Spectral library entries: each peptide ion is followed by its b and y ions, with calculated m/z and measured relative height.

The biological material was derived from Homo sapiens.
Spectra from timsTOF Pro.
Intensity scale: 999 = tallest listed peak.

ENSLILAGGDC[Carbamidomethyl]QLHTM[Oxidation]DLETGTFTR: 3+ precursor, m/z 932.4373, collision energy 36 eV
1027.949 <999> = y18^2; 1063.468 <708> = y19^2; 1120.010 <700> = y20^2; 1176.552 <479> = y21^2; 331.125 <465> = b3; 557.293 <458> = b5; 670.377 <444> = b6; 444.209 <402> = b4;
682.352 <395> = y6; 1311.097 <381> = b24^2; 581.304 <375> = y5; 524.283 <368> = y4; 1333.631 <354> = y24^2; 970.927 <278> = y16^2; 999.438 <278> = y17^2; 1276.610 <270> = y23^2;
913.414 <264> = y15^2; 855.457 <243> = b9; 244.093 <215> = b2; 741.414 <166> = b7; 833.399 <166> = y14^2; 1233.094 <166> = y22^2; 924.479 <153> = y8; 798.436 <146> = b8;
811.394 <83> = y7; 712.827 <69> = y12^2

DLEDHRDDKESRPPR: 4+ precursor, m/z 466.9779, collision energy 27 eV
306.682 <999> = y5^2; 492.765 <675> = y8^2; 435.251 <602> = y7^2; 369.224 <500> = y3; 550.278 <224> = y9^2; 612.358 <188> = y5; 383.678 <180> = b6^2; 473.188 <163> = b4;
766.348 <161> = b6; 358.161 <151> = b3; 627.273 <146> = b10^2; 272.172 <136> = y2; 371.204 <122> = y6^2; 741.400 <110> = y6; 984.522 <102> = y8; 696.858 <32> = y11^2

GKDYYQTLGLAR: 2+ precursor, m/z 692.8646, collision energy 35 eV
758.452 <999> = y7; 464.214 <704> = b4; 921.515 <566> = y8; 630.393 <466> = y6; 416.262 <386> = y4; 529.346 <297> = y5; 1084.579 <241> = y9; 1199.605 <232> = y10;
301.151 <227> = b3; 856.384 <136> = b7; 359.240 <133> = y3; 627.277 <129> = b5; 755.336 <127> = b6; 246.156 <126> = y2; 969.468 <79> = b8; 1210.610 <59> = b11;
1026.489 <44> = b9; 1139.573 <17> = b10

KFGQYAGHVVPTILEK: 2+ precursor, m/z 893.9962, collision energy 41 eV
700.424 <999> = y6; 389.239 <576> = y3; 276.155 <513> = y2; 1163.678 <486> = y11; 1092.641 <459> = y10; 898.561 <414> = y8; 889.432 <405> = b8; 502.324 <396> = y4;
1035.620 <324> = y9; 603.371 <261> = y5; 799.492 <243> = y7; 624.314 <216> = b5; 988.500 <216> = b9; 461.251 <117> = b4; 1087.568 <108> = b10; 695.351 <99> = b6;
752.373 <99> = b7

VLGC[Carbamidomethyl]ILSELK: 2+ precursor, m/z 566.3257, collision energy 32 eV
919.492 <999> = y8; 476.271 <873> = y4; 589.356 <789> = y5; 862.470 <688> = y7; 270.181 <562> = b3; 430.212 <504> = b4; 1032.576 <453> = y9; 260.197 <386> = y2;
389.239 <252> = y3; 702.440 <235> = y6; 656.380 <227> = b6

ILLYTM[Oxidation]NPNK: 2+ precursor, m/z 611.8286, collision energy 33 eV
227.175 <999> = b2; 720.334 <732> = y6; 340.259 <674> = b3; 996.482 <662> = y8; 883.398 <616> = y7; 358.208 <581> = y3; 962.502 <523> = b8; 619.287 <488> = y5;
865.449 <314> = b7; 472.251 <290> = y4; 1109.566 <267> = y9; 751.406 <256> = b6

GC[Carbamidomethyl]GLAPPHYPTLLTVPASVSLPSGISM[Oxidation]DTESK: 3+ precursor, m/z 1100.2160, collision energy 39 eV
1066.564 <999> = b21^2; 459.202 <980> = b5; 861.417 <906> = y17^2; 789.411 <860> = b15^2; 275.081 <786> = b3; 1167.520 <768> = y11; 1074.559 <759> = y21^2; 584.264 <731> = y11^2;
464.235 <675> = y4; 1070.467 <657> = y10; 813.329 <647> = y7; 966.506 <620> = b19^2; 1187.117 <611> = b24^2; 1018.017 <583> = y20^2; 1420.723 <555> = y27^2; 910.951 <527> = y18^2;
916.972 <518> = b18^2; 1010.022 <500> = b20^2; 961.475 <490> = y19^2; 983.435 <490> = y9; 873.456 <481> = b17^2; 689.353 <462> = b13^2; 1158.606 <444> = b23^2; 640.806 <435> = y12^2;
1466.704 <426> = y14; 812.890 <416> = y16^2; 1243.659 <416> = b25^2; 1280.604 <407> = y12; 726.297 <398> = y6; 579.262 <379> = y5; 739.877 <379> = b14^2; 1360.693 <370> = b27^2;
1367.636 <370> = y13; 733.856 <361> = y14^2; 1377.698 <351> = b13; 556.255 <333> = b6; 777.372 <240> = y15^2; 953.430 <231> = b9; 1151.530 <222> = b11; 388.165 <213> = b4;
926.414 <204> = y8; 1577.814 <111> = b15

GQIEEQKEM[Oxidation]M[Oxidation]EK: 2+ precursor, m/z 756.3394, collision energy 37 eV
299.171 <999> = b3; 1213.508 <975> = y9; 699.269 <939> = y5; 557.257 <880> = b5; 423.191 <749> = y3; 685.315 <595> = b6; 955.422 <595> = y7; 428.214 <559> = b4;
813.410 <476> = b7; 1089.488 <440> = b9; 1326.592 <428> = y10; 1084.465 <380> = y8; 942.453 <274> = b8; 1236.524 <131> = b10; 570.226 <119> = y4; 827.364 <119> = y6

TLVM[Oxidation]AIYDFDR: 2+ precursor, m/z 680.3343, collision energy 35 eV
715.305 <999> = y5; 899.426 <885> = y7; 828.389 <563> = y6; 552.241 <480> = y4; 437.214 <430> = y3; 215.139 <354> = b2; 645.364 <348> = b6; 1046.461 <348> = y8;
532.280 <341> = b5; 1258.614 <291> = y10; 314.207 <272> = b3; 1145.530 <158> = y9; 461.243 <139> = b4

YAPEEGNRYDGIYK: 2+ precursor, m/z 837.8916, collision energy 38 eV
1365.607 <999> = b12; 1252.523 <874> = b11; 647.267 <860> = b6; 480.282 <805> = y4; 1085.537 <805> = y9; 423.260 <791> = y3; 310.176 <749> = y2; 595.309 <708> = y5;
1214.580 <652> = y10; 917.411 <500> = b8; 1028.516 <486> = y8; 1440.675 <361> = y12; 1195.501 <153> = b10; 1528.670 <153> = b13; 1343.623 <139> = y11

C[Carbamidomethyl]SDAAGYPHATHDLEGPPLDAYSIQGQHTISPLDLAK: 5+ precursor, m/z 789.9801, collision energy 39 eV
363.097 <999> = b3; 1094.620 <681> = y10; 656.398 <642> = y6; 331.234 <635> = y3; 505.171 <622> = b5; 1035.547 <615> = y19^2; 692.273 <556> = b13^2; 547.814 <522> = y10^2;
248.070 <516> = b2; 515.706 <496> = b10^2; 1052.955 <496> = b20^2; 218.150 <490> = y2; 959.368 <490> = b9; 640.354 <476> = y12^2; 813.336 <476> = b15^2; 804.441 <437> = y15^2;
921.491 <417> = y17^2; 979.005 <410> = y18^2; 704.383 <404> = y13^2; 1088.474 <404> = b21^2; 856.514 <390> = y8; 885.973 <364> = y16^2; 748.815 <351> = b14^2; 841.847 <344> = b16^2;
480.187 <304> = b9^2; 1682.686 <298> = b16; 890.373 <291> = b17^2; 1084.073 <284> = y20^2; 1161.110 <278> = y22^2; 725.256 <245> = b7; 743.430 <232> = y7; 1030.405 <232> = b10;
446.261 <199> = y4; 1279.700 <199> = y12; 1132.600 <165> = y21^2; 957.562 <139> = y9; 559.345 <79> = y5; 434.134 <73> = b4; 760.925 <73> = y14^2

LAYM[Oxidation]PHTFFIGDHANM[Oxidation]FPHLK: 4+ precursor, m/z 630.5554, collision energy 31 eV
641.803 <999> = y11^2; 698.346 <834> = y12^2; 494.309 <724> = y4; 771.880 <724> = y13^2; 1012.994 <692> = y17^2; 260.197 <680> = y2; 895.938 <680> = y15^2; 613.293 <659> = y10^2;
1061.979 <637> = b18^2; 641.377 <626> = y5; 397.256 <615> = y3; 1395.684 <604> = y12; 555.779 <582> = y9^2; 973.492 <549> = y8; 729.339 <505> = b6; 902.455 <505> = y7;
845.414 <362> = y14^2; 977.455 <351> = b8; 1225.578 <329> = y10; 592.280 <252> = b5; 348.192 <241> = b3; 964.467 <230> = y16^2; 1013.453 <110> = b17^2

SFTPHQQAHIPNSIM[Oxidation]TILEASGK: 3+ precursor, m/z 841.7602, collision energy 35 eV
688.858 <999> = y13^2; 336.155 <828> = b3; 574.286 <675> = b10^2; 491.246 <666> = y5; 1145.086 <623> = y21^2; 517.744 <615> = b9^2; 679.834 <606> = b12^2; 604.330 <589> = y6;
622.812 <512> = b11^2; 818.462 <487> = y8; 570.267 <470> = b5; 745.400 <470> = y14^2; 977.507 <452> = y18^2; 779.892 <427> = b14^2; 235.108 <418> = b2; 897.421 <393> = b8;
1078.581 <393> = y10; 1094.563 <393> = y20^2; 965.497 <384> = y9; 539.794 <350> = y10^2; 1017.017 <350> = b18^2; 849.448 <324> = y16^2; 826.384 <282> = b7; 1165.613 <256> = y11;
1034.480 <248> = b9; 1147.564 <196> = b10; 1160.573 <196> = b21^2; 717.414 <188> = y7; 723.350 <171> = b13^2; 698.326 <111> = b6; 1376.709 <111> = y13; 362.203 <94> = y4

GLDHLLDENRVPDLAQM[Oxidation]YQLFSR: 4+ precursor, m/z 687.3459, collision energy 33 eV
737.868 <999> = b13^2; 522.303 <942> = y4; 650.362 <910> = y5; 1049.007 <709> = b18^2; 1163.580 <556> = b10; 631.828 <540> = b11^2; 423.199 <508> = b4; 794.410 <459> = b14^2;
1159.556 <443> = y9; 967.475 <435> = b17^2; 893.958 <411> = b16^2; 536.283 <403> = b5; 409.219 <379> = y3; 480.734 <362> = y7^2; 544.763 <362> = y8^2; 829.928 <354> = b15^2;
764.394 <346> = b7; 960.461 <322> = y7; 582.294 <306> = b10^2; 649.367 <266> = b6; 262.151 <250> = y2; 680.354 <250> = b12^2; 1262.649 <226> = b11; 813.425 <81> = y6;
1088.519 <81> = y8